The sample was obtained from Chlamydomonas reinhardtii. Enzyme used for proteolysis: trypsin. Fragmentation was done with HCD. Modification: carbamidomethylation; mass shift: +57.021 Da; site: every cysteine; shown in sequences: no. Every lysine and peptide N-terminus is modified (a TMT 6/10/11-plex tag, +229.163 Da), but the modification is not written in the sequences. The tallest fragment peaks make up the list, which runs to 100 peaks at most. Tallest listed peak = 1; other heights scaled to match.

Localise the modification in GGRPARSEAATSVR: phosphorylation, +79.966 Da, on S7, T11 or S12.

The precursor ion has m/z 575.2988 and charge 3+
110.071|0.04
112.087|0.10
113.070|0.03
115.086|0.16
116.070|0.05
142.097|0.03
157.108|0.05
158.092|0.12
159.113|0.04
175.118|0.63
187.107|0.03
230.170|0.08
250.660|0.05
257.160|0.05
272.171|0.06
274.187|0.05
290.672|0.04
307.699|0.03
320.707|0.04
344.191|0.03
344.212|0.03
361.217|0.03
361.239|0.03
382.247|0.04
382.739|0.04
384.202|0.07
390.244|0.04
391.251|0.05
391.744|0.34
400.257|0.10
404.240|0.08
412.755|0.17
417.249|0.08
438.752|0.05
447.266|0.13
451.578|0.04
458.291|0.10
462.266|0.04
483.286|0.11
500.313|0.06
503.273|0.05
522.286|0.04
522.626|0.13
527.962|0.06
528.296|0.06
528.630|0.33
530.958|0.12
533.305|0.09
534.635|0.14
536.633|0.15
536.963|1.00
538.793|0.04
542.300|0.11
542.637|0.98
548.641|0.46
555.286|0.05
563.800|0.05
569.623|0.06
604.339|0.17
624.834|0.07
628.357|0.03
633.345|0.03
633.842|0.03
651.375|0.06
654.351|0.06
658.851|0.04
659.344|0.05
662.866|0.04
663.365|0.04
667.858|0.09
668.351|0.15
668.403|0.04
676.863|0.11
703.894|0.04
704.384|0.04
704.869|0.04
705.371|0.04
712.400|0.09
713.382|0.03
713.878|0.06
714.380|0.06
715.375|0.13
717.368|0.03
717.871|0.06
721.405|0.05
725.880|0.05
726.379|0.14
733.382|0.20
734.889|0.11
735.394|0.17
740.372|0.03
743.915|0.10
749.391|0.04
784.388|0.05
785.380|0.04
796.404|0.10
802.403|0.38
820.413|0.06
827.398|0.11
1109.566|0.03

Supporting ion data: y5 at 533.305, y6 at 604.339 and y7 at 733.382. Fit: S7, not T11. Putting the modification on S7 matches y5 at 533.305, y6 at 604.339 and y7 at 733.382; putting it on S12 does not. The modification resides on S7; written in full, GGRPARS[Phospho]EAATSVR.

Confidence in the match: 99%
Peaks accounted for: 112.09: imm. R-NH3; 157.11: y1-H2O; 158.09: y1-NH3; 175.12: y1; 230.17: intact tag; 250.66: b3++; 257.16: y2-NH3; 274.19: y2; 290.67: b4-NH3++; 344.19: y3-NH3; 344.21: b2; 361.22: y3; 404.24: b6-NH3++; 412.76: b6++; 447.27: b7-H3PO4++; 462.27: y4; 483.29: b3-NH3; 500.31: b3; 533.31: y5; 542.64: p-H3PO4+++; 563.80: y11-H3PO4++; 569.62: p-NH3+++; 604.34: y6; 633.35: b11-H3PO4++; 633.84: b11-H3PO4++ isotope; 651.38: b5-NH3; 668.40: b5; 676.86: b12-H3PO4++; 715.38: y7-H2O; 733.38: y7; 802.40: y8-H3PO4